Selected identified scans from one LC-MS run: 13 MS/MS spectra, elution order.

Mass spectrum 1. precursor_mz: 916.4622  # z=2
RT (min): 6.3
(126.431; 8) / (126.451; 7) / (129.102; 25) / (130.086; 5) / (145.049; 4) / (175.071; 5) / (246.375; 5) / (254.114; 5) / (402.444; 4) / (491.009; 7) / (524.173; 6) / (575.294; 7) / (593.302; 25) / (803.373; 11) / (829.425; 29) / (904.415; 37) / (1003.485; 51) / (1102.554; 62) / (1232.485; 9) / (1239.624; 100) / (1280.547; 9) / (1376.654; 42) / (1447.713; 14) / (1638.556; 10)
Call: SSPLAHHVVTQQSNGNR (very strong, 99%)
Precursor error: +0.7 ppm
Protein's organism: Sordaria macrospora
Assigned peaks:
175.071,b(2)
254.114,b(3)-18
575.294,b(6)-18
593.302,b(6)
803.373,y(7)
829.425,b(8)
904.415,y(8)
1003.485,y(9)
1102.554,y(10)
1239.624,y(11)
1376.654,y(12)
1447.713,y(13)

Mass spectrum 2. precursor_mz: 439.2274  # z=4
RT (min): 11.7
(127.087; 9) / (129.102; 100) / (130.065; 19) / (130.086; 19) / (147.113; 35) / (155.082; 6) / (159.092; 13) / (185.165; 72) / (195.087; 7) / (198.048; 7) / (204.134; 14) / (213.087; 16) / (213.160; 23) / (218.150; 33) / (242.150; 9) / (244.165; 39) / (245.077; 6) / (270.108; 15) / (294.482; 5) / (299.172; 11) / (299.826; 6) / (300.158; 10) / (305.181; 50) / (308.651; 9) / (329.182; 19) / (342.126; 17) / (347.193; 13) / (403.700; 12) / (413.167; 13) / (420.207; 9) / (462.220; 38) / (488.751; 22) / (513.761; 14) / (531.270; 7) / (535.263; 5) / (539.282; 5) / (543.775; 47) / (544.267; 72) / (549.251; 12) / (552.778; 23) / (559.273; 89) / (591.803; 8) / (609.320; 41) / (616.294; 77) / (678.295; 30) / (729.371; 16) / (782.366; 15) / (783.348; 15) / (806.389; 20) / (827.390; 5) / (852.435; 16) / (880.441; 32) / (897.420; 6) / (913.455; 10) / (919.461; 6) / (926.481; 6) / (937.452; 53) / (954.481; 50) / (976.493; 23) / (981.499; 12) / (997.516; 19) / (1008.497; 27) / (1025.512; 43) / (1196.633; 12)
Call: KGSKPDFHGALGPDEAK (very strong, 99%)
Precursor error: +0.6 ppm
Protein's organism: Sordaria macrospora
Assigned peaks:
127.087,internal-GP-28
129.102,y(1)-18
130.086,y(1)-17
147.113,y(1)
155.082,internal-GP
195.087,internal-HG
213.087,internal-PD
218.150,y(2)
242.150,internal-GAL
245.077,internal-DE
270.108,internal-GPD
299.172,internal-GALG
299.826,b(8)^3
308.651,y(6)^2
329.182,y(3)-18
347.193,y(3)
413.167,internal-PDEA
462.220,y(4)
488.751,y(10)-18^2
559.273,y(5)
616.294,y(6)
926.481,a(9)
937.452,b(9)-17
954.481,b(9)
976.493,y(10)-18
997.516,a(10)
1008.497,b(10)-17
1025.512,b(10)

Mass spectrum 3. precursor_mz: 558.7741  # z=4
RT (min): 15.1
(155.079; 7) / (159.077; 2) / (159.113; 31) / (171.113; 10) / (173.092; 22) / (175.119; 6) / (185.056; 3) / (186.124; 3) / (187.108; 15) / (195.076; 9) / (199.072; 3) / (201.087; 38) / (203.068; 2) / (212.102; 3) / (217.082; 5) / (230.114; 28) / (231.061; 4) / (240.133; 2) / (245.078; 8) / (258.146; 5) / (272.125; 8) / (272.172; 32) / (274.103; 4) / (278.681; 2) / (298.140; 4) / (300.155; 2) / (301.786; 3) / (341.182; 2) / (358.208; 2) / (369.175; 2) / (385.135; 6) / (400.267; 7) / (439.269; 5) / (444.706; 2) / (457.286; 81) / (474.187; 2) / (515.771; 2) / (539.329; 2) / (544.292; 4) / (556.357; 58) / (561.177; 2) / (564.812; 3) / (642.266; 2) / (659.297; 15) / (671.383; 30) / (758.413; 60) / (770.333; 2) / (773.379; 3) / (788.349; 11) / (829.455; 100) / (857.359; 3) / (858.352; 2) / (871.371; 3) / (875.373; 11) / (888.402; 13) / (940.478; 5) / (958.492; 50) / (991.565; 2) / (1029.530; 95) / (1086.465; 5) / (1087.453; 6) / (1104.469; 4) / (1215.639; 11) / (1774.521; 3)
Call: TQKVSNDDESVAEASDVGKPR (very strong, 99%)
Precursor error: +0.3 ppm
Protein's organism: Sordaria macrospora
Assigned peaks:
159.077,internal-AS
159.113,internal-VS-28
171.113,internal-VA
173.092,internal-AE-28
175.119,y(1)
185.056,internal-SD-18
186.124,y(5)^3
187.108,internal-VS
199.072,internal-ES-18
201.087,internal-AE
203.068,internal-SD
212.102,b(2)-18
217.082,internal-ES
230.114,b(2)
231.061,internal-DD
240.133,internal-SVA-18
245.078,internal-DE
258.146,internal-SVA
272.125,internal-AEA
272.172,y(2)
274.103,internal-ASD
278.681,y(5)^2
300.155,internal-VAE
341.182,b(3)-17
358.208,b(3)
400.267,y(3)
439.269,b(4)-18
444.706,b(8)^2
457.286,y(4)
539.329,y(5)-17
556.357,y(5)
564.812,y(11)^2
671.383,y(6)
758.413,y(7)
773.379,b(7)
829.455,y(8)
871.371,b(8)-17
888.402,b(8)
940.478,y(9)-18
958.492,y(9)
1029.530,y(10)
1086.465,b(10)-18
1087.453,b(10)-17
1104.469,b(10)
1215.639,y(12)

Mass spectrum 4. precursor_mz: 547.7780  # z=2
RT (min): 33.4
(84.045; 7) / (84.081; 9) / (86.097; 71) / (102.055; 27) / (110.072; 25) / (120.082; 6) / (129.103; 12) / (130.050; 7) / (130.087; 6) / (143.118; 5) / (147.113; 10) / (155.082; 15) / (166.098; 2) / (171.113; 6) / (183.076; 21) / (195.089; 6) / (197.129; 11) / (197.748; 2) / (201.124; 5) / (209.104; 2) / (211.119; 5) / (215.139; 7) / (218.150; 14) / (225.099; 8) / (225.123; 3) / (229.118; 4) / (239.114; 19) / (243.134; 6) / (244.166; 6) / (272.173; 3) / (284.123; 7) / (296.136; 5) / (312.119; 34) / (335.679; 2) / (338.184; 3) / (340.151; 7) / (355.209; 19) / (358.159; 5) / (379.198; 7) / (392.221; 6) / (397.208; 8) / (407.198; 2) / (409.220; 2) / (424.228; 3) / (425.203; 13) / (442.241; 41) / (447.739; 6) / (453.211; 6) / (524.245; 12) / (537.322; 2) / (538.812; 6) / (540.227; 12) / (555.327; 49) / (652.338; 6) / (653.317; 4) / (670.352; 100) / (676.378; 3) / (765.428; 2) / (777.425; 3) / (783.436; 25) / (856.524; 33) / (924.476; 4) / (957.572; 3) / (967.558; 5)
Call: (pyro)-QAELDLSHAK (very strong, 99%)
Precursor error: +1.0 ppm
Protein's organism: Sordaria macrospora
Assigned peaks:
84.045,a(1)
84.081,immonium K-17
86.097,immonium L/I
102.055,immonium E
110.072,immonium H
129.103,y(1)-18
130.087,y(1)-17
147.113,y(1)
155.082,a(2)
183.076,b(2)
201.124,y(2)-17
209.104,internal-HA
215.139,internal-EL-28
218.150,y(2)
225.099,internal-SH
225.123,internal-EL-18
229.118,internal-LD
243.134,internal-EL
284.123,a(3)
296.136,internal-SHA
312.119,b(3)
335.679,y(6)^2
338.184,y(3)-17
340.151,internal-ELD-18
355.209,y(3)
358.159,internal-ELD
392.221,y(7)^2
397.208,a(4)
409.220,internal-LSHA
424.228,y(4)-18
425.203,b(4)
442.241,y(4)
447.739,y(8)-18^2
453.211,internal-DLSH
540.227,b(5)
555.327,y(5)
652.338,y(6)-18
653.317,b(6)
670.352,y(6)
765.428,y(7)-18
783.436,y(7)

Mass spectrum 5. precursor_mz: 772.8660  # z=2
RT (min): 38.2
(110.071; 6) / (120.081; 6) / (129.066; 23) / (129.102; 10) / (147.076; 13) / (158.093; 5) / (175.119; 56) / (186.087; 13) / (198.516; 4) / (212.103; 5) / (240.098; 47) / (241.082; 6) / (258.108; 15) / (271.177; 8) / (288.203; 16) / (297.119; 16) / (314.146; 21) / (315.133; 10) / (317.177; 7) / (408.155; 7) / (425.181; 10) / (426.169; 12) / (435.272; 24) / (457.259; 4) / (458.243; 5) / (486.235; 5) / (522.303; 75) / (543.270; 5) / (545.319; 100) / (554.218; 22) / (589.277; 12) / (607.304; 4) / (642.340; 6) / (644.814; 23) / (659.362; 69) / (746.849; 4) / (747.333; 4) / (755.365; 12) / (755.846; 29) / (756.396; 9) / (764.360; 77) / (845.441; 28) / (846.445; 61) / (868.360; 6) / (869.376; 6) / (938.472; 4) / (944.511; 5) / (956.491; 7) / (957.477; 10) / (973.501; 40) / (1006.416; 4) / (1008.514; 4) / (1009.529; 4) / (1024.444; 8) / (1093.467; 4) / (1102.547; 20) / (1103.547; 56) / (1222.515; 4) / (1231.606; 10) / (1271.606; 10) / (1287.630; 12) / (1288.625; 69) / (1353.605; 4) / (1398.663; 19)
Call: EQGQEQWHSFLR (very strong, 99%)
Precursor error: +0.4 ppm
Protein's organism: Sordaria macrospora
Assigned peaks:
110.071,immonium H
120.081,immonium F
158.093,y(1)-17
175.119,y(1)
186.087,internal-QG
240.098,b(2)-18
241.082,b(2)-17
258.108,b(2)
271.177,y(2)-17
288.203,y(2)
297.119,b(3)-18
314.146,internal-QGQ
315.133,b(3)
425.181,b(4)-18
435.272,y(3)
522.303,y(4)
554.218,b(5)-18
642.340,y(5)-17
659.362,y(5)
764.360,precursor-17^2
845.441,y(6)
868.360,b(7)-18
973.501,y(7)
1102.547,y(8)
1287.630,y(10)
1398.663,y(11)-17

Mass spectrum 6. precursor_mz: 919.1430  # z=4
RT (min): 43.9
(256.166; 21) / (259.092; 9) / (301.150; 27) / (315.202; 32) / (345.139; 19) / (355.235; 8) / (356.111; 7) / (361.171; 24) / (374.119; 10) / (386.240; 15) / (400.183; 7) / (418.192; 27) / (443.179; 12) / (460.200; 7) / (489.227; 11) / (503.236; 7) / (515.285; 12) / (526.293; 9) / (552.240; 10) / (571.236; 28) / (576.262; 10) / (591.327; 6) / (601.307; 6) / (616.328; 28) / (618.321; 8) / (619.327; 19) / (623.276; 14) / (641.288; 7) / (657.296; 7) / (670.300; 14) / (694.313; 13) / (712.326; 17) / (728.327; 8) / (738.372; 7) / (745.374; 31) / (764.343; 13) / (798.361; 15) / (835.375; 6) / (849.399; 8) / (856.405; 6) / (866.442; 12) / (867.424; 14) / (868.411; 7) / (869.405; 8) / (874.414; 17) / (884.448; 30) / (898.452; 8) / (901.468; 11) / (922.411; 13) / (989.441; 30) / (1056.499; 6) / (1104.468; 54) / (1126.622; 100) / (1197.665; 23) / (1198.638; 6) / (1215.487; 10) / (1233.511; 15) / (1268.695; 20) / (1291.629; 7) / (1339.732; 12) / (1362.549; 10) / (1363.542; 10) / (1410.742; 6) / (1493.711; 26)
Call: AAIVNGQTEPTEDQVQAGEEDEEEDDEETEAAPK (strong, 90%)
Precursor error: -3.5 ppm
Protein's organism: Sordaria macrospora
Assigned peaks:
256.166,b(3)
315.202,y(3)
355.235,b(4)
356.111,internal-EED-18
374.119,internal-EED
386.240,y(4)
443.179,internal-PTED
515.285,y(5)
526.293,b(6)
571.236,internal-PTEDQ
616.328,y(6)
670.300,internal-PTEDQV
738.372,b(8)-17
745.374,y(7)
856.405,y(8)-18
866.442,b(9)-18
867.424,b(9)-17
874.414,y(8)
884.448,b(9)
989.441,y(9)
1104.468,y(10)
1215.487,y(11)-18
1233.511,y(11)
1362.549,y(12)
1363.542,y(12) 13C

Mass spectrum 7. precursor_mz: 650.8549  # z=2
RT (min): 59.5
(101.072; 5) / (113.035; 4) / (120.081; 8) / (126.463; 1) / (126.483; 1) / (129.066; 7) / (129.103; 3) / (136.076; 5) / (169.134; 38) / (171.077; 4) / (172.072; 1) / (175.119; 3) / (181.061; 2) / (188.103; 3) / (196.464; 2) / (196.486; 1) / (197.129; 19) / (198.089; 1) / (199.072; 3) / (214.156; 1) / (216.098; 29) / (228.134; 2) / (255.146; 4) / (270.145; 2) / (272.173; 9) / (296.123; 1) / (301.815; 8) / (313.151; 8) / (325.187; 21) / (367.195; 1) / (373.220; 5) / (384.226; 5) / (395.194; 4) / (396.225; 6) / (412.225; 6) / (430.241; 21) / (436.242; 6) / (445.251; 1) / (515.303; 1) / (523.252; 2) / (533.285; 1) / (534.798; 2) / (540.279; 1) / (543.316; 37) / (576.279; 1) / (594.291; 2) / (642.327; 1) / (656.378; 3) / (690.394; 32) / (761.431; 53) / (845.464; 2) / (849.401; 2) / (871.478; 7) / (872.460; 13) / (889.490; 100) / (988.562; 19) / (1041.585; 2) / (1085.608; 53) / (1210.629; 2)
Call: TNPVQAFLGTPR (very strong, 99%)
Precursor error: +1.3 ppm
Protein's organism: Sordaria macrospora
Assigned peaks:
101.072,immonium Q
120.081,immonium F
169.134,internal-PV-28
175.119,y(1)
188.103,a(2)
197.129,internal-PV
198.089,b(2)-18
199.072,b(2)-17
216.098,b(2)
228.134,internal-VQ
255.146,y(2)-17
272.173,y(2)
296.123,b(3)-17
313.151,b(3)
325.187,internal-PVQ
373.220,y(3)
395.194,b(4)-17
396.225,internal-PVQA
430.241,y(4)
436.242,y(8)-18^2
445.251,y(8)^2
523.252,b(5)-17
534.798,y(10)-17^2
540.279,b(5)
594.291,b(6)-17
656.378,internal-PVQAFL
690.394,y(6)
761.431,y(7)
872.460,y(8)-17
889.490,y(8)
988.562,y(9)
1085.608,y(10)

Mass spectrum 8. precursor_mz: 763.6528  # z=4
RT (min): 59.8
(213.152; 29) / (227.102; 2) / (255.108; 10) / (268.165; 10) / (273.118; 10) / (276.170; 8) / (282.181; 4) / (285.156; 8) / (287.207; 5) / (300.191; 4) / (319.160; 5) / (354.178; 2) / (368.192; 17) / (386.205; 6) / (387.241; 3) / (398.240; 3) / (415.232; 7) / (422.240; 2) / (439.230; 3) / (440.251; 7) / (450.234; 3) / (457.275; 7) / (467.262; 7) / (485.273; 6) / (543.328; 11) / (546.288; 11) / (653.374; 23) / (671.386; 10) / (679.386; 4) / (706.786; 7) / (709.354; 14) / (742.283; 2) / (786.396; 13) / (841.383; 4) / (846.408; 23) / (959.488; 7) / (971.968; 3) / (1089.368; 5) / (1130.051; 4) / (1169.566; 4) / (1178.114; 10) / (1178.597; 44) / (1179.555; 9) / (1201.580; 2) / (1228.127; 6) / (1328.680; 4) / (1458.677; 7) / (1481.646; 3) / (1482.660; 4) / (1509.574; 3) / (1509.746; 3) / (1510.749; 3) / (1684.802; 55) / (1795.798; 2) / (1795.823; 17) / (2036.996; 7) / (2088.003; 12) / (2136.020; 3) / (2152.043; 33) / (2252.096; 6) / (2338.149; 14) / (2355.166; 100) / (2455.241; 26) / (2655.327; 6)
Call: IVGQSIVPGIFKQPEAGENQIHYGAVDGK (strong, 90%)
Precursor error: -0.1 ppm
Protein's organism: Sordaria macrospora
Assigned peaks:
227.102,internal-PE
255.108,internal-GQS-18
268.165,internal-PGI
273.118,internal-GQS
276.170,internal-FK
282.181,internal-SIV-18
285.156,internal-VGQ
300.191,internal-SIV
319.160,y(3)
386.205,internal-GQSI
398.240,b(4)
415.232,internal-PGIF
457.275,a(5)
467.262,b(5)-18
485.273,b(5)
543.328,internal-PGIFK
546.288,y(6)
671.386,internal-PGIFKQ
709.354,y(7)
846.408,y(8)
959.488,y(9)
1169.566,y(22)-17^2
1178.114,y(22)^2
1201.580,y(11)
1458.677,y(14)
1684.802,y(16)
1795.823,y(17)-17
2088.003,y(19)
2338.149,y(22)-17
2355.166,y(22)

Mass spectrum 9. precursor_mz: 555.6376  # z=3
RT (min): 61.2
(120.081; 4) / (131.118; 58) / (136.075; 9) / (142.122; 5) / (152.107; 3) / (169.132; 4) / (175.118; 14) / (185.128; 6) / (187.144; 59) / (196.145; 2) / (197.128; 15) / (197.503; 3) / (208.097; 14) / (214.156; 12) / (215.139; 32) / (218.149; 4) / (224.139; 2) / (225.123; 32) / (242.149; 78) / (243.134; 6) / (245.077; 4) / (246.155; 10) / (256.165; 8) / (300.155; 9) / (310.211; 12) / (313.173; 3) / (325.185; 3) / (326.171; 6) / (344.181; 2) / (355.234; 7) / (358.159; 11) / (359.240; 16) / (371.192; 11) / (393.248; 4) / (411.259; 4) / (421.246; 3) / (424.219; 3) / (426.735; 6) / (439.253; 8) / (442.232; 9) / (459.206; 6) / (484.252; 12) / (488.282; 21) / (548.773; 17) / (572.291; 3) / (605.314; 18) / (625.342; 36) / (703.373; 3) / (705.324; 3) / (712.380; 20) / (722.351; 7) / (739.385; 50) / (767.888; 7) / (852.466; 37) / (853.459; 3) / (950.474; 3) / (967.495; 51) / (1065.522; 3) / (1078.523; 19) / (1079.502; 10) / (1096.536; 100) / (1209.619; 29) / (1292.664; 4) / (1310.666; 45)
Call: LQLTIEDLNHELAR (very strong, 99%)
Precursor error: +1.0 ppm
Protein's organism: Sordaria macrospora
Assigned peaks:
175.118,y(1)
185.128,internal-LA
187.144,internal-LT-28
197.128,internal-LT-18
214.156,a(2)
215.139,internal-LT
224.139,b(2)-18
225.123,b(2)-17
242.149,b(2)
243.134,internal-IE
245.077,internal-ED
246.155,y(2)
313.173,y(5)^2
326.171,internal-TIE-18
344.181,internal-TIE
355.234,b(3)
358.159,internal-IED
359.240,y(3)
426.735,y(7)^2
439.253,b(4)-17
459.206,internal-TIED
484.252,y(8)^2
488.282,y(4)
548.773,y(9)^2
605.314,y(10)^2
625.342,y(5)
703.373,y(12)-18^2
712.380,y(12)^2
722.351,y(6)-17
739.385,y(6)
767.888,y(13)-17^2
852.466,y(7)
950.474,y(8)-17
967.495,y(8)
1078.523,y(9)-18
1079.502,y(9)-17
1096.536,y(9)
1209.619,y(10)
1292.664,y(11)-18
1310.666,y(11)

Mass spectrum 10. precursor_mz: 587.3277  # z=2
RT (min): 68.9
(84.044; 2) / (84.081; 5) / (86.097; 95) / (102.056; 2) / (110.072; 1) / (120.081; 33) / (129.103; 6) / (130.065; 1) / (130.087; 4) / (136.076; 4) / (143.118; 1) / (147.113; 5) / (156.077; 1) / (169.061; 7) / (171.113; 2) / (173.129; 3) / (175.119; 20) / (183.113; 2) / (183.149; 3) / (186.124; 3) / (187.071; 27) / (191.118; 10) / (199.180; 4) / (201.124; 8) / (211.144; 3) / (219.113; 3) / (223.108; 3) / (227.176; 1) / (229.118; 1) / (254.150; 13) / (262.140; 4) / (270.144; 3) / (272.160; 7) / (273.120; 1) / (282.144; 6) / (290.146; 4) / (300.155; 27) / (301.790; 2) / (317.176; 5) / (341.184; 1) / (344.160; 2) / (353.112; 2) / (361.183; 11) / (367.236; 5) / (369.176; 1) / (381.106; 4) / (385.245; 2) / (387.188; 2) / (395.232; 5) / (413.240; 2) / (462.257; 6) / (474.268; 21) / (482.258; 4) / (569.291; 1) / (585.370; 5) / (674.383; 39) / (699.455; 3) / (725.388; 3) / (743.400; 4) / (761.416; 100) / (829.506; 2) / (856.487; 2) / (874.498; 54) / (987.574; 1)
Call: EGILSSILADR (very strong, 99%)
Precursor error: +0.6 ppm
Protein's organism: Sordaria macrospora
Assigned peaks:
84.044,immonium E-18
86.097,immonium L/I
102.056,a(1)
143.118,internal-GI-28
169.061,b(2)-18
171.113,internal-GI
173.129,internal-LS-28
175.119,y(1)
183.113,internal-LS-18
187.071,b(2)
199.180,internal-IL-28
201.124,internal-LS
227.176,internal-IL
272.160,a(3)
273.120,y(2)-17
282.144,b(3)-18
290.146,y(2)
300.155,b(3)
344.160,y(3)-17
361.183,y(3)
385.245,a(4)
395.232,b(4)-18
413.240,b(4)
474.268,y(4)
482.258,b(5)-18
569.291,b(6)-18
674.383,y(6)
743.400,y(7)-18
761.416,y(7)
856.487,y(8)-18
874.498,y(8)

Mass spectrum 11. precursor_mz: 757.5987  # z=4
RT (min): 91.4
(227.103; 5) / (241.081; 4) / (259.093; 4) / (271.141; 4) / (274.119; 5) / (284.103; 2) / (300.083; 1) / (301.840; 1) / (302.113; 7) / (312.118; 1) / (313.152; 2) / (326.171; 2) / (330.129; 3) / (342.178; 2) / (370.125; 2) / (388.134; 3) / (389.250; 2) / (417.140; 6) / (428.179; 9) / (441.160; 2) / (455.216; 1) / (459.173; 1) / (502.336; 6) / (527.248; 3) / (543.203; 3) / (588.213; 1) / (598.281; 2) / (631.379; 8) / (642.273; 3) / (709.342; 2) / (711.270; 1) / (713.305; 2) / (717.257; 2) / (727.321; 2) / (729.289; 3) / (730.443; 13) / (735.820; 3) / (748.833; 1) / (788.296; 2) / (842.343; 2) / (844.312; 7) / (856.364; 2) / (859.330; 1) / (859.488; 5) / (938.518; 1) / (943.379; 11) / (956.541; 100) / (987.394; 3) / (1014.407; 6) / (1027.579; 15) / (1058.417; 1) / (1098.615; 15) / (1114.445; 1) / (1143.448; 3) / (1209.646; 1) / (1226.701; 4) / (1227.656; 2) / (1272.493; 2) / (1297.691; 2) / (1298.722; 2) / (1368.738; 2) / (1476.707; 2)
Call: DWDPSQDVAEEEEEAAQAAPEVELTIR (very strong, 99%)
Precursor error: +0.9 ppm
Protein's organism: Sordaria macrospora
Assigned peaks:
227.103,internal-PE
241.081,internal-EE-18
259.093,internal-EE
271.141,internal-AAQ
274.119,a(2)
284.103,b(2)-18
302.113,b(2)
312.118,internal-AEE-18
313.152,internal-PSQ
326.171,internal-PEV
330.129,internal-AEE
342.178,internal-AAQA
370.125,internal-EEE-18
388.134,internal-EEE
389.250,y(3)
417.140,b(3)
428.179,internal-DPSQ
455.216,internal-PEVE
459.173,internal-AEEE
502.336,y(4)
527.248,internal-PSQDV
598.281,internal-PSQDVA
631.379,y(5)
711.270,b(6)-18
729.289,b(6)
730.443,y(6)
844.312,b(7)
859.488,y(7)
938.518,y(8)-18
943.379,b(8)
956.541,y(8)
1014.407,b(9)
1027.579,y(9)
1098.615,y(10)
1143.448,b(10)
1209.646,y(11)-17
1272.493,b(11)
1297.691,y(12)
1368.738,y(13)

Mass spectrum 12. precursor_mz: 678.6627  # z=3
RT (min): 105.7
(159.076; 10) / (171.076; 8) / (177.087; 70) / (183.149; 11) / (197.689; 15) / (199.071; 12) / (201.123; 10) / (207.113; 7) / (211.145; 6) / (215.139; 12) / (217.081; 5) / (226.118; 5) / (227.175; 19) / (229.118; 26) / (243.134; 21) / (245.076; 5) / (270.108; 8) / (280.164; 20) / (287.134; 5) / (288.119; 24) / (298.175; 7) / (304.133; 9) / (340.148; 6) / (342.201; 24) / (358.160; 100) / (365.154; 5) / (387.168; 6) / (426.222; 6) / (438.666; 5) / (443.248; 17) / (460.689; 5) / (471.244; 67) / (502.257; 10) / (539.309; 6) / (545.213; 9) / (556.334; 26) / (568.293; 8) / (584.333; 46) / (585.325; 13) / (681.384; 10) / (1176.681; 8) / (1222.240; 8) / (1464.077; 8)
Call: LEDLLPLSFGPDQM(ox)GVESA (strong, 90%)
Precursor error: -0.0 ppm
Protein's organism: Sordaria macrospora
Assigned peaks:
159.076,y(2)-18
177.087,y(2)
183.149,internal-LP-28
199.071,internal-ES-18
201.123,internal-LS
211.145,internal-LP
215.139,a(2)
217.081,internal-ES
227.175,internal-LL
229.118,internal-DL
243.134,b(2)
245.076,internal-ED
270.108,internal-GPD
280.164,internal-PLS-18
288.119,y(3)-18
298.175,internal-PLS
304.133,internal-M(ox)GV
340.148,b(3)-18
342.201,internal-DLL
358.160,b(3)
443.248,a(4)
471.244,b(4)
556.334,a(5)
584.333,b(5)
681.384,b(6)

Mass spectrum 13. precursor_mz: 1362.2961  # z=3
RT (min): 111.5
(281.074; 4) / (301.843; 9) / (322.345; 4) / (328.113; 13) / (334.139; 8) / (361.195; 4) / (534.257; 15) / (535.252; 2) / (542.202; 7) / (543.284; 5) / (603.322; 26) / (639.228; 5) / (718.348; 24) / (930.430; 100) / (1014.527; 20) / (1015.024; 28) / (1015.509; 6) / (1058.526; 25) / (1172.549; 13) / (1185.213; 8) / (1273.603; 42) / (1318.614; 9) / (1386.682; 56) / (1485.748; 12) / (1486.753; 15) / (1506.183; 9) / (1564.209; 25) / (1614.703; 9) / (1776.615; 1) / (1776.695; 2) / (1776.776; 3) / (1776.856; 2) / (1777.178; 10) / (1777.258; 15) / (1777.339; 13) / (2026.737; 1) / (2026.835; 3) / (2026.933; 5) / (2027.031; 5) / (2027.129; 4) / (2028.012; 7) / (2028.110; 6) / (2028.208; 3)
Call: LSAFDPDDVDNFDSDQFEPLFNAVLTNKPDDEIWR (strong, 90%)
Precursor error: +0.4 ppm
Protein's organism: Sordaria macrospora
Assigned peaks:
328.113,internal-DPD
334.139,internal-AFD
361.195,y(2)
534.257,b(5)
603.322,y(4)
718.348,y(5)
930.430,y(7)
1014.527,y(17)^2
1015.024,y(17)^2 13C
1058.526,y(8)
1172.549,y(9)
1273.603,y(10)
1386.682,y(11)
1485.748,y(12)
1486.753,y(12) 13C
2028.012,y(17)

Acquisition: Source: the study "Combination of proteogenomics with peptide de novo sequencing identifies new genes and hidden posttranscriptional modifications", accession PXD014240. Species: Sordaria macrospora. Experimental condition: strain: R19027 (wild type); genotype: wild type; genome: PRJNA391581; material: mycelium; time: 7 days; medium: BMM liquid medium; method: trypsin digestion, pH 8. enzyme=trypsin.